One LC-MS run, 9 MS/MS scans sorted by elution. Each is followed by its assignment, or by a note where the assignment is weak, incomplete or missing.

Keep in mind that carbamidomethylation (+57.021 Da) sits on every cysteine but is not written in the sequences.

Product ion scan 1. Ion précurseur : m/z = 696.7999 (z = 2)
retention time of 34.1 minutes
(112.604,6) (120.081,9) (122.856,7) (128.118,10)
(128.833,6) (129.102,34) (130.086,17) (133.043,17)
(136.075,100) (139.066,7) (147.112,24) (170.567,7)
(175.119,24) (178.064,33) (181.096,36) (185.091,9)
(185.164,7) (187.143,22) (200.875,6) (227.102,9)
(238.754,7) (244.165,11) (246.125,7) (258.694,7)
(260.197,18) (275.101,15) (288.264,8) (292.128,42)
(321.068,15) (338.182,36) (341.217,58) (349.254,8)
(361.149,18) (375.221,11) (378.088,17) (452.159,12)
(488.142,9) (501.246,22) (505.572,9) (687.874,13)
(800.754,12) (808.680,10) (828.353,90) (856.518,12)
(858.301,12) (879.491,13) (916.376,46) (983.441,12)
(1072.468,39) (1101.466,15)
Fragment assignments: y1 at 147.11 | y2 at 244.17 | y3 at 341.22 | y4 at 501.25 | y7 at 828.35 | y9 at 1101.47 | b2 at 292.13 | b3 at 452.16 | y1-H2O at 129.10 | y1-NH3 at 130.09 | b2-NH3 at 275.10 | internal PDDC at 488.14 | imm(C(cam)) at 133.04 | imm(Y) at 136.08
Match: YQCLPDDCPPK
Confidence: 99%
Monoisotopic mass: 1391.5850 Da
Stretches of unproven order: Y1-Q2, P5-D7

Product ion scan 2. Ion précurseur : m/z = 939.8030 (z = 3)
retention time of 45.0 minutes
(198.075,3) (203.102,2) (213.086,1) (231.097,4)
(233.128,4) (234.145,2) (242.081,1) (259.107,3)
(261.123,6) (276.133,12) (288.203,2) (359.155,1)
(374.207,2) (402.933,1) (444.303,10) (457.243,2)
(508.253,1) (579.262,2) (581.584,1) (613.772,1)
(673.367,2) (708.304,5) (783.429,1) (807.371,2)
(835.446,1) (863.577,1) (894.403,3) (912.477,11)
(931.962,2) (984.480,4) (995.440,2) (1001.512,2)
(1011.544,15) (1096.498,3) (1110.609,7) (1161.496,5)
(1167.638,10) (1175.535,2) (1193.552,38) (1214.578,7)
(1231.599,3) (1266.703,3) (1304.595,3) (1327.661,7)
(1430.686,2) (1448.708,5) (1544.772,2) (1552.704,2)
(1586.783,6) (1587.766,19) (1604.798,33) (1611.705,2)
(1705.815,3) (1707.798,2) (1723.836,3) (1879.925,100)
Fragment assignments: y2 at 234.15 | y5 at 579.26 | y6 at 708.30 | y7 at 807.37 | y8 at 894.40 | y10 at 1096.50 | y11 at 1193.55 | y16 at 1707.80 | b7 at 783.43 | b8 at 912.48 | b9 at 1011.54 | b10 at 1110.61 | b11 at 1167.64 | b12 at 1266.70 | y11-H2O at 1175.54 | internal TEQ at 359.16
Match: KAIQENVEVVGVTEQPTTSVESEESK
Confidence: 99%
Monoisotopic mass: 2816.3927 Da
Taxon: Schistosoma mansoni
Stretches of unproven order: K1-V7, T13-Q15, S22-E24, S25-K26
Likely interfering peptide: FQPYLTEAQENDLRR (2+, m/z 940.47): b2 at 276.13 | y3 at 444.30 | y8 at 1001.51 | y10 at 1231.60 | y13 at 1604.80 | b14 at 1705.82

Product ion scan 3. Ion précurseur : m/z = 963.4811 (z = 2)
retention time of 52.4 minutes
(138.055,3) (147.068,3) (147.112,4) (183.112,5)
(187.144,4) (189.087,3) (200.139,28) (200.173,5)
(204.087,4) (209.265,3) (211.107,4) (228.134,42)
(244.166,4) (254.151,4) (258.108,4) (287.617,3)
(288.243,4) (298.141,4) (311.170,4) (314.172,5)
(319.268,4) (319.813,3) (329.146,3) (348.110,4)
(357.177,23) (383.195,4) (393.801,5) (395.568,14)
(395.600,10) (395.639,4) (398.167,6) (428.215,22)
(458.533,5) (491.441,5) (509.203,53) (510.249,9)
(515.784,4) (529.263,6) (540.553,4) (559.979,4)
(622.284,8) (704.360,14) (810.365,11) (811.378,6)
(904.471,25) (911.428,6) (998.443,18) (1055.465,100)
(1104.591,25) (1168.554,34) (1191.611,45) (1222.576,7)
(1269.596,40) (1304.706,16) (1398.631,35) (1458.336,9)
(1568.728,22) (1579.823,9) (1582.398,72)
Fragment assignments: y1 at 147.11 | y6 at 704.36 | y8 at 904.47 | y10 at 1104.59 | y11 at 1191.61 | y12 at 1304.71 | y15 at 1579.82 | b2 at 189.09 | b3-H2O at 258.11 | b4-H2O at 329.15
Match: TSSASSTLSSLSLNNESLK
Confidence: 90%
Monoisotopic mass: 1924.9589 Da
Stretches of unproven order: T1-S2, S3-A4, S5-T7, S10-L11, S12-L13, N14-L18
Likely interfering peptide: NLEAVETLGSTSTICSDK (2+, m/z 962.96): b2 at 228.13 | b3 at 357.18 | b4 at 428.22 | y4 at 509.20 | y5 at 622.28 | y7 at 810.37 | y9 at 998.44 | y10 at 1055.47 | y11 at 1168.55 | y12 at 1269.60

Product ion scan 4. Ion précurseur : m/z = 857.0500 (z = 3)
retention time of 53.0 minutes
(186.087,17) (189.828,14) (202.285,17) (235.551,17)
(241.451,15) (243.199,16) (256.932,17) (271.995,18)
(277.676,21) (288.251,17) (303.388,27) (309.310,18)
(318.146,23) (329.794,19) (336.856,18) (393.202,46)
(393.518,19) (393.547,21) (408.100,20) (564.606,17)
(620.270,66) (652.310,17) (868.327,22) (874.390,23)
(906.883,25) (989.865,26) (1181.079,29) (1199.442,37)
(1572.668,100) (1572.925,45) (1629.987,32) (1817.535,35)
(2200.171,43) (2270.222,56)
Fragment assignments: y5 at 620.27 | y10 at 1199.44 | b3 at 318.15 | b8 at 874.39
Match: M[Oxidation]VALEDQAVLGVQTACSCPSCEK
Confidence: 60%

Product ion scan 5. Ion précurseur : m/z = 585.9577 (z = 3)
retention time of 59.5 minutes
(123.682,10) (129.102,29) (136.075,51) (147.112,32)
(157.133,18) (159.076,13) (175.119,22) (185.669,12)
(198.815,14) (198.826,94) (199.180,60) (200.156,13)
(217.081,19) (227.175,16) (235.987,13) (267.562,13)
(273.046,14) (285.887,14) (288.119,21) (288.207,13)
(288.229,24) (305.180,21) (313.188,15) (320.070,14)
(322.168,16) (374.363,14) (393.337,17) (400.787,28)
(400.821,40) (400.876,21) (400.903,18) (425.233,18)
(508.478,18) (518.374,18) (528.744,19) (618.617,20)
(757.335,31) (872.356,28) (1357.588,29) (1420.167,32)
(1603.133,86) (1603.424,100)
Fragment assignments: y1 at 147.11 | y3 at 305.18 | y7 at 757.34 | y8 at 872.36 | y10++ at 528.74 | b2 at 227.18 | y1-H2O at 129.10 | b4-H2O at 425.23 | a2 at 199.18 | internal SEA at 288.12 | imm(Y) at 136.08
Match: LISEAVSALDSSYDSAK
Confidence: 90%
Monoisotopic mass: 1754.8574 Da
Taxon: Schistosoma mansoni
Stretches of unproven order: S3-S7, A8-L9, S11-D14, S15-A16

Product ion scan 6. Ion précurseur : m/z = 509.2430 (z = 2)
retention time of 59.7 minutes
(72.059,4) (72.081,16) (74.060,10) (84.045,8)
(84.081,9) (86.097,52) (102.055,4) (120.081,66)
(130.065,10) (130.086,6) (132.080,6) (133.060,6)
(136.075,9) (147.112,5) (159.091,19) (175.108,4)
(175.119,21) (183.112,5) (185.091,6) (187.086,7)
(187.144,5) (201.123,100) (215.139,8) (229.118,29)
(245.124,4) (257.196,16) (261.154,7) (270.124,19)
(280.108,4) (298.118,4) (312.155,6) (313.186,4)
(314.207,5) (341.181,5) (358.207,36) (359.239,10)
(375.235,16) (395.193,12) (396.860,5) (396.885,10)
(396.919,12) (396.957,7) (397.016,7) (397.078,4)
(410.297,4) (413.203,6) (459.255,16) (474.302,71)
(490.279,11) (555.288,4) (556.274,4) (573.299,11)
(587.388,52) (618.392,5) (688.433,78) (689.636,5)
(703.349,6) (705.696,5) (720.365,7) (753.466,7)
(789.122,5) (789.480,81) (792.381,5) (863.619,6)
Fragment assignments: y1 at 147.11 | y2 at 261.15 | y3 at 358.21 | y4 at 459.26 | y5 at 573.30 | y6 at 720.37 | b2 at 298.12 | y1-NH3 at 130.09 | y3-NH3 at 341.18 | y5-H2O at 555.29 | y5-NH3 at 556.27 | b2-H2O at 280.11 | a1 at 84.05 | a2 at 270.12 | imm(T) at 74.06 | imm(K-NH3) at 84.08 | imm(F) at 120.08 | imm(W) at 159.09
Match: [Gln->pyro-Glu]-QWFNTPNK
Confidence: 99%
Monoisotopic mass: 1016.4716 Da
Stretches of unproven order: Q1-W2
Likely interfering peptide: DLTTIVLSR (2+, m/z 509.30): y1 at 175.12 | b2 at 229.12 | y3 at 375.24 | y4 at 474.30 | y5 at 587.39 | y6 at 688.43 | y7 at 789.48

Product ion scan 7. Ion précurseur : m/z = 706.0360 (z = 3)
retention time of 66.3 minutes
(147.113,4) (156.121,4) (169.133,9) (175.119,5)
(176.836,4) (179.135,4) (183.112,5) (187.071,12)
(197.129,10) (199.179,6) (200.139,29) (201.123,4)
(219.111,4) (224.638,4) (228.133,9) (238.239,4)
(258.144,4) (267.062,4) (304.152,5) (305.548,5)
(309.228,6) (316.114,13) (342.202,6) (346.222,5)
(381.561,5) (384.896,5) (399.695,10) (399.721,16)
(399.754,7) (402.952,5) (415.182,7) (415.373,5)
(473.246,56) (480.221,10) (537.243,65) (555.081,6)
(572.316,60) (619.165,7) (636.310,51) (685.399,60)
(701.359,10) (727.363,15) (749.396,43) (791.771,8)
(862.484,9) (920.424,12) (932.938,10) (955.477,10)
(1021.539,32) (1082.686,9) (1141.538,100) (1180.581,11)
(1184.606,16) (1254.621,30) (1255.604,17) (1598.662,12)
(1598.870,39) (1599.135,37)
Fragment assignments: y1 at 175.12 | y4 at 480.22 | y5 at 537.24 | y6 at 636.31 | y7 at 749.40 | y8 at 862.48 | b2 at 187.07 | b3 at 316.11 | b4 at 415.18 | b7 at 727.36 | b9 at 955.48 | b11 at 1141.54 | b12 at 1254.62 | y5-CH4SO at 473.25 | y7-CH4SO at 685.40 | y11-H2O++ at 572.32
Match: DAEVKPSDIGEIILVGGM[Oxidation]TR
Confidence: 99%
Monoisotopic mass: 2115.0882 Da
Taxon: Schistosoma mansoni
Stretches of unproven order: D1-A2, K5-S7, D8-I9, G10-E11, G17-T19

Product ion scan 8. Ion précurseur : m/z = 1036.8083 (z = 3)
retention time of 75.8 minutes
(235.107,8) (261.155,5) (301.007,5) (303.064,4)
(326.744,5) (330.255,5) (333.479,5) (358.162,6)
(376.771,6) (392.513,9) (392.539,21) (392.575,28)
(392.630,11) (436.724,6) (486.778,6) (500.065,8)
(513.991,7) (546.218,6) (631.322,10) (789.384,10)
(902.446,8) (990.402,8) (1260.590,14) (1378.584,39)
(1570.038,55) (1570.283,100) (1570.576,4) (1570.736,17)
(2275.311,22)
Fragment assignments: y2 at 261.16 | y6 at 789.38 | y7 at 902.45 | y10 at 1260.59 | b12 at 1378.58 | b5-H2O at 546.22 | a2 at 235.11 | internal ELD at 358.16
Match: DFETAITHYDNAIELDPTCITYYTNK
Confidence: 60%

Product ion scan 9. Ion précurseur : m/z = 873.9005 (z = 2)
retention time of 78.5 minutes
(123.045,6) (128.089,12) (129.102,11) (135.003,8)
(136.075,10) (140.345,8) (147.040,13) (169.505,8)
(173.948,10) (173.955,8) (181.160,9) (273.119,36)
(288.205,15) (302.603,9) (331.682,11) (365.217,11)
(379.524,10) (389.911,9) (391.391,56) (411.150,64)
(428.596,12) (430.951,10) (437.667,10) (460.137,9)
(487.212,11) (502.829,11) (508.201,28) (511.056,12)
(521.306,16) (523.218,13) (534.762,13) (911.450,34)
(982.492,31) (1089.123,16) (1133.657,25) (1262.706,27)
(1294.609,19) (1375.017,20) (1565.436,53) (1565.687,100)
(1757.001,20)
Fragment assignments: y7 at 911.45 | y8 at 982.49 | b4 at 411.15 | b5 at 508.20 | y1-H2O at 129.10 | internal PDFY at 523.22 | imm(Y) at 136.08
Match: [Gln->pyro-Glu]-QPSDPAWAPDFYIEK
Confidence: 90%
Monoisotopic mass: 1745.7937 Da
Taxon: Schistosoma mansoni
Stretches of unproven order: Q1-D4, A6-W7, P9-K15

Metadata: Organism of origin: Schistosoma mansoni. Sample details: material: esophageal fragment of adult worm; time: adult, 45 days after mouse infection. Proteolytic enzyme: trypsin. MS/MS acquired on Q Exactive HF.